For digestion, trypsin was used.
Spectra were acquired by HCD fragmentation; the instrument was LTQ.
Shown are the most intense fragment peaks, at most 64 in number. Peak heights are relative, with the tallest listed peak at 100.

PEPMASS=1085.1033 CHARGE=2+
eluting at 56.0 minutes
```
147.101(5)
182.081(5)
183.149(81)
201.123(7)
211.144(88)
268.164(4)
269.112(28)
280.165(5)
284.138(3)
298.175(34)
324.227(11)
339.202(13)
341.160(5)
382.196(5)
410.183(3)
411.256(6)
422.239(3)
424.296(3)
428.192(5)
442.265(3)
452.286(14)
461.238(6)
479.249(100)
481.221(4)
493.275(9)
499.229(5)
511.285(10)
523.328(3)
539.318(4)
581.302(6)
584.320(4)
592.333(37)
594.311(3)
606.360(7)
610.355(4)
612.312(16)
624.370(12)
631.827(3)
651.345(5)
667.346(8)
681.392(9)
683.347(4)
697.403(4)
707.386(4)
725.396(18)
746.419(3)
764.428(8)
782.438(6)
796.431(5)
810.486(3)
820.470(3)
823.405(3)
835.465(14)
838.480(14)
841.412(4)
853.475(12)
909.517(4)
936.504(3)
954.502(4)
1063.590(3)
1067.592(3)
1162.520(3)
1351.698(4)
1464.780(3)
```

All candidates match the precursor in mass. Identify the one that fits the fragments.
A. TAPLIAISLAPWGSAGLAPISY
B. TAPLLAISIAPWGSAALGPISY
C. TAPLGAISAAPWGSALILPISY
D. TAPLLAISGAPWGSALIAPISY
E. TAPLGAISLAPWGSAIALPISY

C
Matched b and y ion counts: 4 for A, 4 for B, 11 for C, 4 for D and 7 for E.

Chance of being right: 99%
Ions assigned: 182.081 = y1; 268.164 = int. PLG; 269.112 = y2; 280.165 = int. PIS-H2O; 298.175 = int. PIS; 324.227 = int. ILP; 339.202 = int. APLG; 341.160 = int. PWG; 382.196 = y3; 411.256 = int. LPIS; 422.239 = b5-H2O; 428.192 = int. PWGS; 452.286 = int. PLGAI; 461.238 = y4-H2O; 479.249 = y4; 493.275 = b6-H2O; 499.229 = int. PWGSA; 511.285 = b6; 539.318 = int. PLGAIS; 592.333 = y5; 606.360 = b7-H2O; 612.312 = int. PWGSAL; 624.370 = b7; 764.428 = b9-H2O; 782.438 = b9; 835.465 = b10-H2O; 853.475 = b10; 1351.698 = b15; 1464.780 = b16